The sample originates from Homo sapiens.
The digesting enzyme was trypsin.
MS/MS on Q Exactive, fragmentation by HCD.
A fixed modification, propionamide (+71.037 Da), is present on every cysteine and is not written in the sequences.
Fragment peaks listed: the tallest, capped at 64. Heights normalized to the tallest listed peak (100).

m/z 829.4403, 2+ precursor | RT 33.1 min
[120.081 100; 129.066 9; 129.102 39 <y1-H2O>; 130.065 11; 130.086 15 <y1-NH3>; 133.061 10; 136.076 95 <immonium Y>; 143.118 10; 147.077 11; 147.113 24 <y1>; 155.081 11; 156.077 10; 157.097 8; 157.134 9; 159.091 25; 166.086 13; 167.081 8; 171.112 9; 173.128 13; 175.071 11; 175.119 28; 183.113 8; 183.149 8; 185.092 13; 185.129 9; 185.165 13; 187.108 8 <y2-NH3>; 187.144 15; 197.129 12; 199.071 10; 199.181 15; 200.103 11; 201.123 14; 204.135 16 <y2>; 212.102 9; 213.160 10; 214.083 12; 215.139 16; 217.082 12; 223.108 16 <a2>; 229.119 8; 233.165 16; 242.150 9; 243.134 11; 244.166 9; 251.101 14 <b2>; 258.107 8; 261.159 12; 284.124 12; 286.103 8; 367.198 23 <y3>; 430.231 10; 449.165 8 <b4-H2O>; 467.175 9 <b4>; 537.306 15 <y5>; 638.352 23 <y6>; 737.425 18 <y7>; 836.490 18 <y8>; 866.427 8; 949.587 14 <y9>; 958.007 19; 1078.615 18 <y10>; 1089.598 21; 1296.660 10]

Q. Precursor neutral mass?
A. With 1.00728 as the proton mass, (m/z − 1.00728) × 2 = 1656.866 Da.

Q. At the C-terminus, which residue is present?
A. Residue: lysine (K).

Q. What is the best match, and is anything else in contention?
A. YSDTLELVVTGLYGK 99%

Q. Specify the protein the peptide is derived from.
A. Immunoglobulin alpha Fc receptor (FCAR, P24071), residues 111 to 125.

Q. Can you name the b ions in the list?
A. b2 and b4.

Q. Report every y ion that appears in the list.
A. y1, y2, y3, y5, y6, y7, y8, y9 and y10.